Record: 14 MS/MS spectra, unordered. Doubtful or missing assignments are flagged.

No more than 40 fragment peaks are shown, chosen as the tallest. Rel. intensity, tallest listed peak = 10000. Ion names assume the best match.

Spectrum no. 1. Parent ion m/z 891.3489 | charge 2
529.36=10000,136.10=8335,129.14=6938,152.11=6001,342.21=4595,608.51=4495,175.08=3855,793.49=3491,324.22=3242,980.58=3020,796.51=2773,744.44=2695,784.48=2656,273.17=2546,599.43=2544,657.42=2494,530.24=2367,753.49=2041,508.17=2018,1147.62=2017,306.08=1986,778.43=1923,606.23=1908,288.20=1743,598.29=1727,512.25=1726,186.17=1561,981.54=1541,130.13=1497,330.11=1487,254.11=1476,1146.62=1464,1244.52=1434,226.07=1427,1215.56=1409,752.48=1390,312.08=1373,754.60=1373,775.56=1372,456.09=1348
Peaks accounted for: 175.08 (y_1+); 288.20 (y_2+); 529.36 (y_5+); 273.17 (b_3+); 512.25 (y_5-NH3+); 598.29 (y_6-H3PO4+); 796.51 (y_8-H3PO4+); 980.58 (y_10-H3PO4+); 1147.62 (y_11-H3PO4+); 1244.52 (y_12-H3PO4+); 342.21 (b_4-H3PO4+); 606.23 (b_6-H3PO4+); 530.24 (y_5+ M+1)
Likeliest peptide: SGKS(ph)PS(ph)PSPTS(ph)PGSLR, fair or SGKS(ph)PS(ph)PS(ph)PTSPGSLR, speculative or SGKS(ph)PS(ph)PSPT(ph)SPGSLR, speculative
Protein: Serine/threonine-protein kinase DCLK1 (Dclk1, Q9JLM8) | Protein positions: 327-342 | Precursor neutral mass: 1780.683 Da

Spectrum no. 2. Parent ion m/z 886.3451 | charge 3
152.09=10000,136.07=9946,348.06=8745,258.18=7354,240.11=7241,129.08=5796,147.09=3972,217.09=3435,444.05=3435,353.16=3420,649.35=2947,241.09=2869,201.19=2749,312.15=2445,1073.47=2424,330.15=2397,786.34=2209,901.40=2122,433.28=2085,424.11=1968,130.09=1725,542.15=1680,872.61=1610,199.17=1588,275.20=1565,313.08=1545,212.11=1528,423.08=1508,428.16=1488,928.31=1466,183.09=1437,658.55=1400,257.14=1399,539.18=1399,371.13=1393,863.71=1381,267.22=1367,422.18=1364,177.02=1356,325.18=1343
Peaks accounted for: -
Likeliest peptide: not identified
Precursor neutral mass: 2656.013 Da

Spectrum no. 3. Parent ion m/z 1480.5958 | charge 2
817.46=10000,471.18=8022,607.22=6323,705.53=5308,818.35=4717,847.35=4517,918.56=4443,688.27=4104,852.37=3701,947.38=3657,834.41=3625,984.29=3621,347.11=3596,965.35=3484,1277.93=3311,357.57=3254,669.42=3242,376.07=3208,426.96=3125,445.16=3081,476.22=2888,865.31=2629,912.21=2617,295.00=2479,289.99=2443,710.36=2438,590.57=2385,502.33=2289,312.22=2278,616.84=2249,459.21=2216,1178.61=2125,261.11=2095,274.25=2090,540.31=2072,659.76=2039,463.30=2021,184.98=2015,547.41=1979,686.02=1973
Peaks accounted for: -
Likeliest peptide: none found
Precursor neutral mass: 2959.177 Da

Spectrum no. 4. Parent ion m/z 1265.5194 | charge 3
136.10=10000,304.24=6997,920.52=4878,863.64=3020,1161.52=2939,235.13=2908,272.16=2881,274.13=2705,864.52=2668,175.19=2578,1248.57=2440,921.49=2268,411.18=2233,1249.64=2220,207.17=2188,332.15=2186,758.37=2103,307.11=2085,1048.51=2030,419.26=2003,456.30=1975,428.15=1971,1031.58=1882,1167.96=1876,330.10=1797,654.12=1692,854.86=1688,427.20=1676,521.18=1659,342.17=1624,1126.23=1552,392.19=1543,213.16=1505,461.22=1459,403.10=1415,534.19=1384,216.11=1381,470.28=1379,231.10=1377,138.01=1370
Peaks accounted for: -
Likeliest peptide: no reliable match
Precursor neutral mass: 3793.536 Da

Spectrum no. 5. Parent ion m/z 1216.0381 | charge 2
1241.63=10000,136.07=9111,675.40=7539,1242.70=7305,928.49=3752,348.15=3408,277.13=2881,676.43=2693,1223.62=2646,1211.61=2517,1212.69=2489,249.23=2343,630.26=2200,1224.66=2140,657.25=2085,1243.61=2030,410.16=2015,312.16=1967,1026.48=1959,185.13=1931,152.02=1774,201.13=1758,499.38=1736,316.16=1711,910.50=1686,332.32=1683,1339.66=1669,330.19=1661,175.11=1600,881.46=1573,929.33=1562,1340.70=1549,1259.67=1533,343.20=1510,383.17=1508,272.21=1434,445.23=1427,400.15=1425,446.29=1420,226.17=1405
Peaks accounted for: -
Likeliest peptide: none found
Precursor neutral mass: 2430.062 Da

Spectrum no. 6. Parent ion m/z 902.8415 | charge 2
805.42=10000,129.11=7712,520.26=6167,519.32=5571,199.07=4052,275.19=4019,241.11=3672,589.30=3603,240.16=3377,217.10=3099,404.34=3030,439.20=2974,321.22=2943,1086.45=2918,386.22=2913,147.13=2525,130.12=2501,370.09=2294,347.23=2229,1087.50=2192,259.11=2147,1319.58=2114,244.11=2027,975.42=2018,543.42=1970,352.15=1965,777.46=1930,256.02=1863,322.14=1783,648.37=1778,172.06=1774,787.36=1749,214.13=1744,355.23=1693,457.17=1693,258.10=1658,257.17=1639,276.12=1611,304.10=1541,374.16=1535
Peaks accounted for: 147.13 (y_1+); 275.19 (y_2+); 404.34 (y_3+); 519.32 (y_4+); 648.37 (y_5+); 777.46 (y_6+); 172.06 (b_3+); 259.11 (b_4+); 129.11 (y_1-H2O+); 258.10 (y_2-NH3+); 386.22 (y_3-H2O+); 975.42 (y_8-H3PO4+); 1319.58 (y_11-H3PO4+); 241.11 (b_4-H2O+); 370.09 (b_5-H2O+); 457.17 (b_6-H2O+)
Likeliest peptide: GGGSESEQS(ph)EEEDEKK, fair or GGGSES(ph)EQSEEEDEKK, speculative or GGGS(ph)ESEQSEEEDEKK, speculative
Protein: AP-3 complex subunit beta-2 (Ap3b2, Q9JME5) | Protein positions: 728-743 | Precursor neutral mass: 1803.668 Da

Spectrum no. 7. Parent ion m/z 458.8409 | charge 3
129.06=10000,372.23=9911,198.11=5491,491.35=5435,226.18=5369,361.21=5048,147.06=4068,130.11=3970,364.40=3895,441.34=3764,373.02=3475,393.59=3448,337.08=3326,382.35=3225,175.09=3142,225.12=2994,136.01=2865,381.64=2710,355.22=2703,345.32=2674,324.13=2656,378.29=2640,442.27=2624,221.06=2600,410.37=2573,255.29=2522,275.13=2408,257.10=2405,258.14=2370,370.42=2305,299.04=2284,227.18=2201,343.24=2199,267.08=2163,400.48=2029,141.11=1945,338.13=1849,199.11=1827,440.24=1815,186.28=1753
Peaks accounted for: 147.06 (y_1+); 275.13 (y_2+); 372.23 (y_3+); 382.35 (y_6++); 129.06 (y_1-H2O+); 198.11 (b_2-H3PO4+); 255.29 (y_4++ or y_6+++); 355.22 (a_3+ or y_3-NH3+); 491.35 (y_4-H2O+ or y_9-H3PO4++)
Likeliest peptide: S(ph)KSDNSS(ph)HPQK, speculative or S(ph)KSDNS(ph)SHPQK, speculative or SKS(ph)DNS(ph)SHPQK, speculative or SKS(ph)DNSS(ph)HPQK, speculative
Precursor neutral mass: 1373.501 Da

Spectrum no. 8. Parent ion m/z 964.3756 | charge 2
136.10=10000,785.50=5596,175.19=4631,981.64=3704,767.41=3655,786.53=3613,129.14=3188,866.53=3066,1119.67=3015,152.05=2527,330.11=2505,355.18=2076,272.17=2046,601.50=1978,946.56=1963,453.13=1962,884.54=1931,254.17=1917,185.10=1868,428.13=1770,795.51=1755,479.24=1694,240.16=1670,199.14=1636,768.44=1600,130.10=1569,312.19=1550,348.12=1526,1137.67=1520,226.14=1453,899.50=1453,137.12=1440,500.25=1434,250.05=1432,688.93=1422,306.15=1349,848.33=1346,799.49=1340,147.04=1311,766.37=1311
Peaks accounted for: -
Likeliest peptide: unassigned
Precursor neutral mass: 1926.737 Da

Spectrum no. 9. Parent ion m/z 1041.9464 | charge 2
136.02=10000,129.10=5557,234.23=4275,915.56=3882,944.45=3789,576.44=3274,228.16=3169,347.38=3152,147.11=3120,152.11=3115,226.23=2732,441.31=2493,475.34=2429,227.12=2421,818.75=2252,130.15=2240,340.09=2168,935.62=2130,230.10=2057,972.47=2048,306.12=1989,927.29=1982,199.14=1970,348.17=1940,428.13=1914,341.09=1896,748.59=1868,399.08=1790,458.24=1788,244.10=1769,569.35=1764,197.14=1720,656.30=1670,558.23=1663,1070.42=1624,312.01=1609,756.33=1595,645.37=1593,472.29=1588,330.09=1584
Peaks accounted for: 147.11 (y_1+); 234.23 (y_2+); 347.38 (y_3+); 475.34 (y_4+); 576.44 (y_5+); 818.75 (y_7+); 915.56 (y_8+); 228.16 (b_2+); 656.30 (b_6+); 129.10 (y_1-H2O+); 458.24 (y_4-NH3+); 472.29 (b_5-NH3+); 558.23 (b_6-H3PO4+); 645.37 (b_7-H3PO4+); 1070.42 (b_10-H3PO4+)
Likeliest peptide: KVSSSS(ph)SES(ph)EPELTQLSK, speculative or KVS(ph)SSSSES(ph)EPELTQLSK, speculative or KVSSSSS(ph)ES(ph)EPELTQLSK, speculative or KVS(ph)SSSS(ph)ESEPELTQLSK, speculative
Precursor neutral mass: 2081.878 Da

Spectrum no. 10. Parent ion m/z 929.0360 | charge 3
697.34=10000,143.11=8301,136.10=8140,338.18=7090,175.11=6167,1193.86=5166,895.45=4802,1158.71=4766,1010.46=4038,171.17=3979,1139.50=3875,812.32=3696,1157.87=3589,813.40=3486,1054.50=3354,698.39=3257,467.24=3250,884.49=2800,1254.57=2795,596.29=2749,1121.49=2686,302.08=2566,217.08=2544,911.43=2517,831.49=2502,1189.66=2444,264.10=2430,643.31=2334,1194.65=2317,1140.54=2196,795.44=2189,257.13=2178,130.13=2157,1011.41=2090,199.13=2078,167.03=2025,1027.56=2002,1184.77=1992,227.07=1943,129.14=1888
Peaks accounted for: 175.11 (y_1+); 338.18 (y_2+); 467.24 (y_3+); 596.29 (y_4+); 697.34 (y_5+); 812.32 (y_6+); 171.17 (b_2+); 302.08 (b_3+); 643.31 (b_7+); 1054.50 (b_11+); 895.45 (y_7-H3PO4+); 1010.46 (y_8-H3PO4+); 1139.50 (y_9-H3PO4+); 1254.57 (y_10-H3PO4+); 1157.87 (y_20-H3PO4++); 143.11 (a_2+); 136.10 (Imm-Y); 698.39 (y_5+ M+1); 1011.41 (y_8-H3PO4+ M+1); 1140.54 (y_9-H3PO4+ M+1)
Likeliest peptide: GLMAGGRPEGQYSEDEDT(ph)DTEEYR, good
Protein: Chaperone Ric-8A (Ric8a, Q3TIR3) | Protein positions: 423-446 | Precursor neutral mass: 2784.086 Da | Order not shown by the fragments: G1-L2, A4-R7, P8-Q11, Y12-T18

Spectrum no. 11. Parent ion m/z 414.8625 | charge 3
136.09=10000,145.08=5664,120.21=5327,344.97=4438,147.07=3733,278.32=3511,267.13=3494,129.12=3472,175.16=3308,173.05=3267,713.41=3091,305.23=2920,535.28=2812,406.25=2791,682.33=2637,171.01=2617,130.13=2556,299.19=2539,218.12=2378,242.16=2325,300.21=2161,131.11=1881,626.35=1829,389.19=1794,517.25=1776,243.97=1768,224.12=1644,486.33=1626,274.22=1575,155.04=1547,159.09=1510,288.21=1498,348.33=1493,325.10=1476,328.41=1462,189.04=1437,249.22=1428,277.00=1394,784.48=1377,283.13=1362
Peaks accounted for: 175.16 (y_1+); 288.21 (y_2+); 389.19 (y_3+); 486.33 (y_4+); 406.25 (y_7++); 173.05 (b_2+); 274.22 (b_3+); 278.32 (y_5-H3PO4++); 626.35 (y_6-H3PO4+); 784.48 (y_8-H3PO4+); 155.04 (b_2-H2O+); 145.08 (a_2+)
Likeliest peptide: TATSASAS(ph)PTLR, fair or TATSAS(ph)ASPTLR, speculative or TATS(ph)ASASPTLR, speculative
Protein: Auxilin (Dnajc6, Q80TZ3) | Protein positions: 588-599 | Precursor neutral mass: 1241.566 Da

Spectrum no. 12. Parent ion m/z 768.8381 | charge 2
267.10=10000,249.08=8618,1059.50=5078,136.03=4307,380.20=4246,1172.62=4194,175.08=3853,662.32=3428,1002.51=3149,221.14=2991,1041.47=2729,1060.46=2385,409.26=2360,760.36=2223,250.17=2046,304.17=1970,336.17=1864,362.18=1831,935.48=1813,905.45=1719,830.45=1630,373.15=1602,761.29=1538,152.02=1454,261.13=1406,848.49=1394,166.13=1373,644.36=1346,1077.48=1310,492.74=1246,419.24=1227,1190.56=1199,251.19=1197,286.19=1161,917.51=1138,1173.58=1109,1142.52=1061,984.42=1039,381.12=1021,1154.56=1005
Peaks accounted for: 409.26 (y_3+); 760.36 (y_6+); 304.17 (b_3+); 662.32 (y_6-H3PO4+); 848.49 (y_8-H3PO4+); 935.48 (y_9-H3PO4+); 286.19 (b_3-H2O+); 373.15 (b_4-H2O+); 175.08 (b_2+ or y_1+)
Likeliest peptide: SSESLSSVPSS(ph)PHR, good or SSESLSSVPS(ph)SPHR, speculative
Protein: Protein DOP1B (Dop1b, Q3UHQ6) | Protein positions: 709-722 | Precursor neutral mass: 1535.662 Da | Order not shown by the fragments: S1-E3, S4-V8, P9-S11, P12-R14

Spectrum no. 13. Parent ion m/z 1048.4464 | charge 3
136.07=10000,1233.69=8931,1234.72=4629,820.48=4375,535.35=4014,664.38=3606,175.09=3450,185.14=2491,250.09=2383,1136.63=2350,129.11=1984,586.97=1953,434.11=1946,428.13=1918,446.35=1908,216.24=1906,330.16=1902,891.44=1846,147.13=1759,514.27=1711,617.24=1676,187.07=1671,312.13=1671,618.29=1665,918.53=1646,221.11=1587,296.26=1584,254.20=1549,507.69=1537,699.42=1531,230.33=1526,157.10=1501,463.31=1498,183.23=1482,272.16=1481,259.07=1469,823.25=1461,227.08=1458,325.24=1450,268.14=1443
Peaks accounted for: -
Likeliest peptide: no peptide assigned
Precursor neutral mass: 3142.317 Da

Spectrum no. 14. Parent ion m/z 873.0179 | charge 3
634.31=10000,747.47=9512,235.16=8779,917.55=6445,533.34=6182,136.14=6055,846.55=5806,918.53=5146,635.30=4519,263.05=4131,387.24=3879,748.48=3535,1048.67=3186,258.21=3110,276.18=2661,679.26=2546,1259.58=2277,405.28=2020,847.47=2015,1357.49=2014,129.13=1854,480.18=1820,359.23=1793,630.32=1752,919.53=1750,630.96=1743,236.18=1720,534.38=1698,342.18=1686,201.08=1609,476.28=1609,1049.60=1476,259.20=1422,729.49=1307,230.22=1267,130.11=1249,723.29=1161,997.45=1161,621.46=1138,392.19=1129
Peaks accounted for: -
Likeliest peptide: no reliable match
Precursor neutral mass: 2616.032 Da

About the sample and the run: The sample is from Mus musculus. Measurements were performed with Orbitrap Fusion Lumos as the instrument. The fragment scans are low resolution (about ±0.5 m/z).